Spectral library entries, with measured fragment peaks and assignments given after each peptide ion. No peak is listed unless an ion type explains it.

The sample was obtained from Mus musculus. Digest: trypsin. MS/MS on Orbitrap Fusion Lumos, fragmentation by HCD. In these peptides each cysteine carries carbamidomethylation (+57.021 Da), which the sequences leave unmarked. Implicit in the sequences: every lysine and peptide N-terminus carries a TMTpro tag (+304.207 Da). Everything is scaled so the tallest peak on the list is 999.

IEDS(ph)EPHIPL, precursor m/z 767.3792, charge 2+
110.071 271 immonium H
229.154 186 y2
305.214 332 whole tag
348.202 31 int(PHI)
364.160 31 int(EPH)
390.303 115 a1
418.298 346 b1
547.340 116 b2
547.775 274 b7-H3PO4^2+
596.762 34 b7^2+
662.366 128 b3
731.388 149 b4-H3PO4
860.431 999 b5-H3PO4
957.482 138 b6-H3PO4
958.404 39 b5
1094.539 46 b7-H3PO4
Match confidence: secure

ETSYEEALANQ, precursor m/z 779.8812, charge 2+
136.076 395 immonium Y
147.076 462 y1
157.133 80 int(AL-CO)
185.128 143 int(AL)
186.087 57 int(AN)
201.087 63 int(EA)
231.097 41 int(EE-CO)
241.082 128 int(EE-H2O)
243.108 60 y2-H2O
244.093 471 y2-NH3
259.092 359 int(EE)
261.119 416 y2
293.113 216 int(YE)
305.214 151 whole tag
315.130 109 y3-NH3
330.129 62 int(EEA)
332.156 91 y3
406.261 61 a1
422.155 87 int(YEE)
434.257 326 b1
535.304 238 b2
594.342 40 a3
604.326 365 b3-H2O
622.336 847 b3
757.404 126 a4
767.388 180 b4-H2O
785.399 945 b4
886.446 89 a5
896.432 40 b5-H2O
914.441 958 b5
1015.487 89 a6
1025.473 50 b6-H2O
1043.484 913 b6
1086.526 117 a7
1096.509 82 b7-H2O
1114.520 999 b7
1227.605 172 b8
1298.644 66 b9
Match confidence: secure

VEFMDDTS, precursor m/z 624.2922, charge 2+
120.081 170 immonium F
189.087 162 y2-H2O
207.097 135 y2
217.082 116 int(DT)
231.061 79 int(DD)
247.074 71 int(MD)
304.114 80 y3-H2O
305.214 170 whole tag
314.097 43 int(DDT-H2O)
332.108 61 int(DDT)
362.101 76 int(MDD)
376.287 106 a1
404.282 324 b1
505.330 63 a2
533.325 715 b2
652.398 202 a3
662.382 51 b3-H2O
680.393 999 b3
783.437 46 a4
811.433 157 b4
926.460 167 b5
1041.486 197 b6
Match confidence: secure

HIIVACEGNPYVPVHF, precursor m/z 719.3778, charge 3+
110.071 366 immonium H
120.081 162 immonium F
136.076 102 immonium Y
221.640 118 b1^2+
278.182 269 b2^2+
285.134 88 y2-H2O
303.145 576 y2
305.214 289 whole tag
334.187 140 int(PVH)
334.724 316 b3^2+
347.102 64 int(CEG)
384.258 194 b4^2+
414.278 166 a1
419.777 63 b5^2+
442.273 999 b1
499.266 358 y4
527.362 68 a2
555.357 628 b2
668.441 278 b3
767.509 161 b4
838.545 99 b5
858.450 68 y7
Match confidence: secure